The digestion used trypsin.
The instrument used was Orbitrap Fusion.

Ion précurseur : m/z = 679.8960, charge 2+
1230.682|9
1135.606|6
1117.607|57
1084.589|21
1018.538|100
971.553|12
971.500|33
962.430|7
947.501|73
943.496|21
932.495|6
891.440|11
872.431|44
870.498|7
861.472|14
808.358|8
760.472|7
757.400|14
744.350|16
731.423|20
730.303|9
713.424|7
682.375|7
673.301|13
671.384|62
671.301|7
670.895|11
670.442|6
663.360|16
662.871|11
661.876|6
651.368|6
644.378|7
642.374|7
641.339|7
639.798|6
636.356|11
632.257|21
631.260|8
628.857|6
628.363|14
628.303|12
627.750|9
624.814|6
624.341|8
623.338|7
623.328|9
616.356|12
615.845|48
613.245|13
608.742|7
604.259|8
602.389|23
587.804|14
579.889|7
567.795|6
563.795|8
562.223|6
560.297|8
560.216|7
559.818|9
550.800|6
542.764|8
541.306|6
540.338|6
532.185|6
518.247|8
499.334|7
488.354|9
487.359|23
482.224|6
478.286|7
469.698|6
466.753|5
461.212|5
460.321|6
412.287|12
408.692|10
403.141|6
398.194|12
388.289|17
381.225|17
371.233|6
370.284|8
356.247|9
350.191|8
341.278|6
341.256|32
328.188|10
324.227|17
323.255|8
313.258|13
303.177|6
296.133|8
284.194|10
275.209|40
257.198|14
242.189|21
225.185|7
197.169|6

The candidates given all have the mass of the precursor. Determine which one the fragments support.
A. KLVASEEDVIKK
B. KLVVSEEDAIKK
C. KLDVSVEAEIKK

Option A, KLVASEEDVIKK. Matches among the b and y ions: 18 for A, 10 for B and 9 for C.

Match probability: 0.99
Peak annotations: 242.189 (b2), 257.198 (y2-H2O), 275.209 (y2), 284.194 (int LVA), 313.258 (a3), 324.227 (b3-NH3), 341.256 (b3), 388.289 (y3), 412.287 (b4), 487.359 (y4), 550.800 (y10-NH3^2+), 602.389 (y5), 615.845 (y11^2+), 628.363 (b6), 670.895 (prec-H2O^2+), 671.384 (prec-NH3^2+), 713.424 (y6-H2O), 731.423 (y6), 757.400 (b7), 872.431 (b8), 947.501 (y8), 971.500 (b9), 1018.538 (y9), 1084.589 (b10), 1117.607 (y10), 1230.682 (y11)